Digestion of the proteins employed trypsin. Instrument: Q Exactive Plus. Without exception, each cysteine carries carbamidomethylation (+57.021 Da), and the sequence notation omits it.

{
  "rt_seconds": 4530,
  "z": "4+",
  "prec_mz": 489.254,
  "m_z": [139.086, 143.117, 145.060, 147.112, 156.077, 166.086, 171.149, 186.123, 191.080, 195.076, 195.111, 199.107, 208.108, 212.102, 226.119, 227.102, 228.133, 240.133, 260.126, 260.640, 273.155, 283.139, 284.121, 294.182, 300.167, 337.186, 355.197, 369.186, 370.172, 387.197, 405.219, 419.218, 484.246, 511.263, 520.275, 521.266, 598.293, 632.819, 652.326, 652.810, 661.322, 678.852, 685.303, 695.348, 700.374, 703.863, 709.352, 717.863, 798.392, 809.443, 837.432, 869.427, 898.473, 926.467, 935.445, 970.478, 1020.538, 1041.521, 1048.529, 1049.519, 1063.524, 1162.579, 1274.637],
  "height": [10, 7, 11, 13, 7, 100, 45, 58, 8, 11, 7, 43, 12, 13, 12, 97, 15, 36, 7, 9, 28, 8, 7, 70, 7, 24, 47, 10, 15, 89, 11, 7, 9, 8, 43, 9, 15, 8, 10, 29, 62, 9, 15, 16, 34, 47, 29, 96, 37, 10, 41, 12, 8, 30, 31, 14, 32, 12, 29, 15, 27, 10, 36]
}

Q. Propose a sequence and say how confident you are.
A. SGKNPNHFRPEGLPEKF
Certainty: very strong, 99%

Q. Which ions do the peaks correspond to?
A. y1 at 166.09, internal-PE at 227.10, b13^2+ at 717.86, b4 at 387.20, y2 at 294.18, b12^2+ at 661.32, internal-GK at 186.12, internal-PEK at 355.20, y4 at 520.28, internal-PE-CO at 199.11, b12-NH3^2+ at 652.81, b13-NH3^2+ at 709.35, b3 at 273.16, internal-PEK-H2O at 337.19, b6 at 598.29, b4-NH3 at 370.17, internal-NP at 212.10, b2 at 145.06, b4-H2O at 369.19, internal-PNHFR at 652.33, y11^2+ at 678.85, y4^2+ at 260.64, b5 at 484.25, y8-H2O at 898.47, b14^3+ at 511.26, internal-GKN at 300.17, internal-PEG at 284.12

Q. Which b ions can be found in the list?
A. b2, b3, b4, b5, b6, b12, b13 and b14.

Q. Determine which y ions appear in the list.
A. y1, y2, y4 and y11.